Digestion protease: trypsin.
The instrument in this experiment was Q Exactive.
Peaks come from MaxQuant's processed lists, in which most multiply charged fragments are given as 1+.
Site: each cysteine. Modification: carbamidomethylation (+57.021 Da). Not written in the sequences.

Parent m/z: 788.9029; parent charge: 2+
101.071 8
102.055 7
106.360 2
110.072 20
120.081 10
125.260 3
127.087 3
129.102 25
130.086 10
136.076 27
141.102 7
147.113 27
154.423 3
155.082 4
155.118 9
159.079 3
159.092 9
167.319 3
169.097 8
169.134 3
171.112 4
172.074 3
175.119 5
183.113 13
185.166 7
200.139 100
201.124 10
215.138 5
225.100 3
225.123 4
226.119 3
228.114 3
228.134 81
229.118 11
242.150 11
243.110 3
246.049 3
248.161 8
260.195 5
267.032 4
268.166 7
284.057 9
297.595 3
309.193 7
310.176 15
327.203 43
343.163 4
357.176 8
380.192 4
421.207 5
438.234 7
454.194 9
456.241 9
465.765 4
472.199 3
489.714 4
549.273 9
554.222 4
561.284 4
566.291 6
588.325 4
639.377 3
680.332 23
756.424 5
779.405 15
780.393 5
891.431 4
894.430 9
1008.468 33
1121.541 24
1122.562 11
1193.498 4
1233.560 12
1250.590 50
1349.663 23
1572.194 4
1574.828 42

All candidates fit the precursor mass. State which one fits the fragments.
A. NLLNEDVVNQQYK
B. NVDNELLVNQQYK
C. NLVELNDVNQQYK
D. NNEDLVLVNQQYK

Which one? C, NLVELNDVNQQYK.

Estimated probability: 0.99
Explained peaks: 101.071 is Imm-Q | 102.055 is Imm-E | 129.102 is y1-H2O | 130.086 is y1-NH3 | 136.076 is Imm-Y | 147.113 is y1 | 200.139 is a2 | 201.124 is int VE-CO | 228.134 is b2 | 229.118 is int VE | 243.110 is int NQ | 309.193 is b3-H2O | 310.176 is y2 | 327.203 is b3 | 343.163 is int LND | 357.176 is int ELN | 421.207 is y3-NH3 | 438.234 is y3 | 456.241 is b4 | 472.199 is int ELND | 549.273 is y4-NH3 | 561.284 is y9++ | 566.291 is y4 | 680.332 is y5 | 779.405 is y6 | 780.393 is precursor-NH3++ | 894.430 is y7 | 1008.468 is y8 | 1121.541 is y9 | 1233.560 is y10-NH3 | 1250.590 is y10 | 1349.663 is y11